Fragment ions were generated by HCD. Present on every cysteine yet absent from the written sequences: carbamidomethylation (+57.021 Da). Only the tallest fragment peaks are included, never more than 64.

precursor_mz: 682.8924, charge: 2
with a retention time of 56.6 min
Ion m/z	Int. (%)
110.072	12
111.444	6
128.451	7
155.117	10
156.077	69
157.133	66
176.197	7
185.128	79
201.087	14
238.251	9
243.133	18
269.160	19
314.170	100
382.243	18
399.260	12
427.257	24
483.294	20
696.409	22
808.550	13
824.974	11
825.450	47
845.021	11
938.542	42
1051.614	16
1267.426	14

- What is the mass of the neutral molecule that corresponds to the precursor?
  Applying (m/z − 1.00728) × 2 yields 1363.770 Da.

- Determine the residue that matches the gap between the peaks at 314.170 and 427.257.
  A residue mass of 113.084, that of leucine or isoleucine (L/I), matches the observed gap of 113.087.

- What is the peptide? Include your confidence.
  IAELLENVTLIH [high, 99%]

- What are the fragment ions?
  156.08 → y1
269.16 → y2
382.24 → y3
483.29 → y4
696.41 → y6
825.45 → y7
938.54 → y8
1051.61 → y9
185.13 → b2
314.17 → b3
427.26 → b4
157.13 → a2
399.26 → a4
201.09 → int(AE)
243.13 → int(EL)
110.07 → imm(H)

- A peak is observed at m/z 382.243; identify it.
  For m/z 382.243, the assignment is y3: the last 3 residues (LIH), charge 1+.

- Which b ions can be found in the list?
  b2, b3 and b4.